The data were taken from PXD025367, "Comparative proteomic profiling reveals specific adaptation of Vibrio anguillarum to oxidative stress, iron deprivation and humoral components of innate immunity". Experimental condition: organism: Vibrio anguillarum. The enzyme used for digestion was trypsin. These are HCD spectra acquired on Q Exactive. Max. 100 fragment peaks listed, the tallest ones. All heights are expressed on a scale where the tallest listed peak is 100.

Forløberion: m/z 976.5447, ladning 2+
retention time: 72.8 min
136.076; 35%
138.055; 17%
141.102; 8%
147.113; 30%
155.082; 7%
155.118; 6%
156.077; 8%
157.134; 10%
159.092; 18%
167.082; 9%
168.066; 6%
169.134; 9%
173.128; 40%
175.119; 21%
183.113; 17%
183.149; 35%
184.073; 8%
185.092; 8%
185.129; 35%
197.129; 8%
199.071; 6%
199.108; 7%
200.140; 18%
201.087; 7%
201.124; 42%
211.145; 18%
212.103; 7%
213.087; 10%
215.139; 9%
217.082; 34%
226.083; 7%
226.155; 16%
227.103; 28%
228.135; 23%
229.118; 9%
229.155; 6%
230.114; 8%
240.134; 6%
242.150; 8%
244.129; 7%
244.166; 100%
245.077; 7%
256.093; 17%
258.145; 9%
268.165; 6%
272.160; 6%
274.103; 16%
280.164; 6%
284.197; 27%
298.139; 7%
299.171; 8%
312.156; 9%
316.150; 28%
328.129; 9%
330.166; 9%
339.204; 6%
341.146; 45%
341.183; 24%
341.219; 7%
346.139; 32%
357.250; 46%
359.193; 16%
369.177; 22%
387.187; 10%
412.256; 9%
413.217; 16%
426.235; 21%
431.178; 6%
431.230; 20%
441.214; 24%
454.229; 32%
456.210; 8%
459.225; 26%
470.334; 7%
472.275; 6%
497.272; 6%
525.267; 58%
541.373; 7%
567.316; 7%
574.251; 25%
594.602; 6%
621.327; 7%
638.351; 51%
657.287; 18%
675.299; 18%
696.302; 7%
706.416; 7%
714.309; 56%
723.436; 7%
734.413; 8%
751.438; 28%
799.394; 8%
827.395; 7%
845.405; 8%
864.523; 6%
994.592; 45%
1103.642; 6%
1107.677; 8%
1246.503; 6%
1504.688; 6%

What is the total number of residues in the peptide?
Residue count: 18.

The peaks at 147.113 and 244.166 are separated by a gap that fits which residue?
The match is proline (P): gap 97.053, residue mass 97.053.

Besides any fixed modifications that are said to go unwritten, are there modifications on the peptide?
Yes, the peptide is modified: cyclisation to pyroglutamate on the N-terminus.

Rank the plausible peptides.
{"[-17.0265]-QFSLDTGILPENIAILPK": "confident, 99%"}

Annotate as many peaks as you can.
244.166  y2
525.267  int. PENIA
714.309  b7-H2O
638.351  int. PENIAI
357.250  y3
341.146  int. PEN
994.592  y9
454.229  int. LPEN
346.139  b3
147.113  y1
316.150  int. SLD
284.197  int. GIL
459.225  b4
574.251  b5
441.214  b4-H2O
431.230  a4
675.299  b6
657.287  b6-H2O
256.093  int. DTG-H2O
226.155  y2-H2O
274.103  int. DTG
387.187  int. LDTG
328.129  b3-H2O
330.166  int. LDT
412.256  int. NIAI
312.156  int. LDT-H2O
1107.677  y10
299.171  int. NIA
845.405  b8
541.373  y5
298.139  int. SLD-H2O
470.334  y4
827.395  b8-H2O
272.160  int. TGI

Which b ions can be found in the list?
b3, b4, b5, b6 and b8.